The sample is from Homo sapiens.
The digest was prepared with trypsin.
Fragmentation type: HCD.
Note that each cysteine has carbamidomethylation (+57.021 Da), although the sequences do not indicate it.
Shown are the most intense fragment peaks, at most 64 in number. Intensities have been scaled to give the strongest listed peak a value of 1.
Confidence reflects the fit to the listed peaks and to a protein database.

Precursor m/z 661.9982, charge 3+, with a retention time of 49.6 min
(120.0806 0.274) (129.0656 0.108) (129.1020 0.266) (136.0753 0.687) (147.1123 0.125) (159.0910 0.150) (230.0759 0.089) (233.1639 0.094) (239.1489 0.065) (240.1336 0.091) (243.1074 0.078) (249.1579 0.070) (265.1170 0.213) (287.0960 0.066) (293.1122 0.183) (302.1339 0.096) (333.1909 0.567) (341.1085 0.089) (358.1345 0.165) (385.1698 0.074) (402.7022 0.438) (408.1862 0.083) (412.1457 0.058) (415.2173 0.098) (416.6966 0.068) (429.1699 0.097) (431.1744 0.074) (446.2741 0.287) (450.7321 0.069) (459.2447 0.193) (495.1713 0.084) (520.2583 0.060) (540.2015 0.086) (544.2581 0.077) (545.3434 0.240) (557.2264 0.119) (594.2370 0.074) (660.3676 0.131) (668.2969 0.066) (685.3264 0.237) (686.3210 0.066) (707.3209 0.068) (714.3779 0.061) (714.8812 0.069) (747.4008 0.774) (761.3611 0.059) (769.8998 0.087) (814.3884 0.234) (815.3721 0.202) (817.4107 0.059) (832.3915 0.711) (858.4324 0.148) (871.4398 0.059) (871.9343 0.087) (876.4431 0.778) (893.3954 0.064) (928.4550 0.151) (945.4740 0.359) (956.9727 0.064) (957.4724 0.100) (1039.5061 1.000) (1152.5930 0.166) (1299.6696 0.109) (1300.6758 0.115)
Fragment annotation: 147.1123: y1, 333.1909: y2, 446.2741: y3, 545.3434: y4, 660.3676: y5, 747.4008: y6, 876.4431: y7, 1039.5061: y8, 520.2583: y8^2, 1152.5930: y9, 1299.6696: y10, 714.3779: y11^2, 871.4398: y14^2, 928.4550: y15^2, 956.9727: y16^2, 129.0656: b2, 243.1074: b3, 358.1345: b4, 429.1699: b5, 557.2264: b6, 685.3264: b7, 832.3915: b8, 416.6966: b8^2, 945.4740: b9, 129.1020: y1-H2O, 858.4324: y7-H2O, 769.8998: y12-NH3^2, 341.1085: b4-NH3, 412.1457: b5-NH3, 540.2015: b6-NH3, 668.2969: b7-NH3, 814.3884: b8-H2O, 815.3721: b8-NH3, 408.1862: b8-NH3^2, 230.0759: internal-ND, 265.1170: internal-YE-CO, 287.0960: internal-GND, 293.1122: internal-YE, 302.1339: internal-SDV, 415.2173: internal-SDVL, 431.1744: internal-ESDV, 495.1713: internal-YESD, 120.0806: immonium F, 136.0753: immonium Y, 159.0910: immonium W, 714.8812: y11^2 isotope, 871.9343: y14^2 isotope, 957.4724: y16^2 isotope, 1300.6758: y10 isotope
Suggested sequence: AGNDAQKFIYESDVLWK (99%)
Modifications: none
Chemical formula: C91H134N22O28
Explained intensity: 87%
From protein: Nicotinamide/nicotinic acid mononucleotide adenylyltransferase 1 (NMNAT1, Q9HAN9)
Measured neutral mass: 1982.973 Da